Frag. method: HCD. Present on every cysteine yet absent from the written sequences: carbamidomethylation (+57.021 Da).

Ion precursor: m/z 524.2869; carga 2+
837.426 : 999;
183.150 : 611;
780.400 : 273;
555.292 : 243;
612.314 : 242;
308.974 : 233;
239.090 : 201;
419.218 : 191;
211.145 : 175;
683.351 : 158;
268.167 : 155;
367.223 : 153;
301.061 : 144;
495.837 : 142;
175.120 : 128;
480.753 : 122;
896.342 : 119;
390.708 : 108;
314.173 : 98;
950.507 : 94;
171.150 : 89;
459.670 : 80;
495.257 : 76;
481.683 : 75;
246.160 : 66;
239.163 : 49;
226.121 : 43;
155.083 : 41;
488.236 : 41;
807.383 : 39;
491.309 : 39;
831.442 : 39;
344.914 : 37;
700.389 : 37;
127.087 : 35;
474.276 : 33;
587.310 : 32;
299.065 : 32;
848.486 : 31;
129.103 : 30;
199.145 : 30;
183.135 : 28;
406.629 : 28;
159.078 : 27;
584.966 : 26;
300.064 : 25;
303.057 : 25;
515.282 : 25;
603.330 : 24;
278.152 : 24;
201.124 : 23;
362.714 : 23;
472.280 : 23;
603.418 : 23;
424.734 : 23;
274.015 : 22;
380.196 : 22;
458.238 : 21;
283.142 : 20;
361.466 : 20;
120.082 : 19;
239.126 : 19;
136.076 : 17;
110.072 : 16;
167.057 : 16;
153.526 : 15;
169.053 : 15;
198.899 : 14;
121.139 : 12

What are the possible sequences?
1) PIGPAGPPGER [0.99]

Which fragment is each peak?
- 175.120: y1
- 458.238: y4
- 555.292: y5
- 278.152: y5++
- 612.314: y6
- 683.351: y7
- 780.400: y8
- 390.708: y8++
- 837.426: y9
- 419.218: y9++
- 950.507: y10
- 211.145: b2
- 268.167: b3
- 183.150: a2
- 515.282: prec-H2O++
- 127.087: int GP-CO
- 155.083: int GP
- 226.121: int GPA
- 283.142: int GPAG

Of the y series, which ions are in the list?
y1, y4, y5, y6, y7, y8, y9 and y10.

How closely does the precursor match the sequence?
The expected m/z is 524.2827, making the error +8.0 ppm.